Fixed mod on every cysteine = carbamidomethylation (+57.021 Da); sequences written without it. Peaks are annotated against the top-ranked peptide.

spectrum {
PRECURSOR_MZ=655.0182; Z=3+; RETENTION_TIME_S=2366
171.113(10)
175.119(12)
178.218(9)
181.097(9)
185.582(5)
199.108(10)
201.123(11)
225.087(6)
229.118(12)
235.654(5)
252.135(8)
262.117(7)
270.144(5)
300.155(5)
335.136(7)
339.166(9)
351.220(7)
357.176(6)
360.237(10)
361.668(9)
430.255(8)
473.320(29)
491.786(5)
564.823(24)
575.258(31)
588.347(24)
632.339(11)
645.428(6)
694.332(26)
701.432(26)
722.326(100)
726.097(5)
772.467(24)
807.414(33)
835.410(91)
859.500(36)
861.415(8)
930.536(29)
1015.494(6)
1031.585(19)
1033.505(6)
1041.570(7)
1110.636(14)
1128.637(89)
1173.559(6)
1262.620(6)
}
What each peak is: 175.119 (y1 +R); 360.237 (y3 +GK); 473.320 (y4 +I); 588.347 (y5 +D); 701.432 (y6 +L); 351.220 (y6 2+); 772.467 (y7 +A); 859.500 (y8 +S); 430.255 (y8 2+); 930.536 (y9 +A); 1031.585 (y10 +T); 1128.637 (y11 +P); 564.823 (y11 2+); 575.258 (b4); 722.326 (b5 +F); 361.668 (b5 2+); 835.410 (b6 +I); 1033.505 (b8 +PT); 1262.620 (b11 +ASA); 1110.636 (y11-H2O); 1015.494 (b8-H2O); 1173.559 (b10-H2O); 694.332 (a5); 807.414 (a6); 171.113 (internal IG); 181.097 (internal PT-H2O); 199.108 (internal PT); 201.123 (internal LD-CO); 229.118 (internal LD); 252.135 (internal PTA-H2O); 262.117 (internal FN); 270.144 (internal PTA); 300.155 (internal ALD); 357.176 (internal PTAS)
Candidates, best first:
1. (ac)-DRFNFIPTASALDIGKR, probability 85%
Elemental formula: C88H139N25O26; Calculated mass: 1962.0323 Da; Backbone bonds with an ion: 12 of 16; Measured neutral mass: 1962.033 Da; Residues whose order the peaks leave open: D1-N4, G15-K16

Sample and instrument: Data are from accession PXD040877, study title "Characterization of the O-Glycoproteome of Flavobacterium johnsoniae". Sample organism: Flavobacterium johnsoniae UW101. Experimental condition: strain: UW101; extract: SDS-PAGE gel bands, trypsin digest. Proteins were proteolysed with trypsin. Mass spectrometer used: Orbitrap Fusion Lumos.